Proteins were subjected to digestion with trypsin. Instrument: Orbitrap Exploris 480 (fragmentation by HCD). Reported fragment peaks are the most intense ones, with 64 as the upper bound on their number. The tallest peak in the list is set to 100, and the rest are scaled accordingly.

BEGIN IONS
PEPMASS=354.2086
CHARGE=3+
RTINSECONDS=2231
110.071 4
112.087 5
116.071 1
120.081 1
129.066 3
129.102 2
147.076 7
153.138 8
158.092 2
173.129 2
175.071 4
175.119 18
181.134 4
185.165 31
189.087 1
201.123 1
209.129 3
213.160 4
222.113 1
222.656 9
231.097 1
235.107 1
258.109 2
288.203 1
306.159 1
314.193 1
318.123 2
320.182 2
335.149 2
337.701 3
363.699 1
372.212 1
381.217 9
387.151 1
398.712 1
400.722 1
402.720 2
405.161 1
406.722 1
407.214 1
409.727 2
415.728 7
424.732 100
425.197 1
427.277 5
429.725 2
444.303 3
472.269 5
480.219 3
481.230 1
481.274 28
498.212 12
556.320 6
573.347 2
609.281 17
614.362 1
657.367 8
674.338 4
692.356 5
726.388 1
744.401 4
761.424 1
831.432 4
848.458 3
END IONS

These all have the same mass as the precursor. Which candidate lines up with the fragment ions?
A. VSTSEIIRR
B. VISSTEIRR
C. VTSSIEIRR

Result: B, VISSTEIRR.

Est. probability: 99%
Fragment matches: y1 (175.119), y3 (444.303), y3^2 (222.656), y4 (573.347), y5^2 (337.701), y6 (761.424), y6^2 (381.217), y7 (848.458), y7^2 (424.732), y8^2 (481.274), b2 (213.160), y1-NH3 (158.092), y2-NH3 (314.193), y3-NH3 (427.277), y4-NH3 (556.320), y5-NH3 (657.367), y6-NH3 (744.401), y6-H2O^2 (372.212), y7-NH3 (831.432), y7-H2O^2 (415.728), y8-H2O^2 (472.269), a2 (185.165), internal-SS-CO (147.076), internal-IS-CO (173.129), internal-SS (175.071), internal-ST (189.087), internal-IS (201.123), internal-TE (231.097), internal-SSTE (405.161), immonium R-NH3 (112.087)